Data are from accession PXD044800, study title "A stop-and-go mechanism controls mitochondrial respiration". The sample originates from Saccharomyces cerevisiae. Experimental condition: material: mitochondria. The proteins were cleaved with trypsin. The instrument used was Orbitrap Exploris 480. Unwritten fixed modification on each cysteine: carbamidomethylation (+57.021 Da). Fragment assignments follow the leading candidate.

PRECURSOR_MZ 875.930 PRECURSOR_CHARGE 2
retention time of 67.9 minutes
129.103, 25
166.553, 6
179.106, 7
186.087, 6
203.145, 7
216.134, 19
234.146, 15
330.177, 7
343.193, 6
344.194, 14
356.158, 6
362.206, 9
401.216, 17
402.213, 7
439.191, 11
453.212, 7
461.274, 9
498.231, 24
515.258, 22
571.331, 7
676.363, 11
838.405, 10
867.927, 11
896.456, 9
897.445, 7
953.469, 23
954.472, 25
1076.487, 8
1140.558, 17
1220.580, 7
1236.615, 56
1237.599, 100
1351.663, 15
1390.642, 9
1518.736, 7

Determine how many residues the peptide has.
Number of residues: 16.

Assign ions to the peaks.
y2 +SK 234.146; y3 +Q 362.206; y4 +V 461.274; y6 +SQ 676.363; y8 +GY 896.456; y9 +G 953.469; y11 +PW 1236.615; b2 +SK 216.134; b3 +N 330.177; b4 +A 401.216; b5 +N 515.258; y1-H2O 129.103; y3-H2O 344.194; y5-H2O 571.331; b5-NH3 498.231; NA internal 186.087; y9+i 954.472

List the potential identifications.
* SKNANPWGGYSQVQSK, secure

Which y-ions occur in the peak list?
y2, y3, y4, y6, y8, y9 and y11.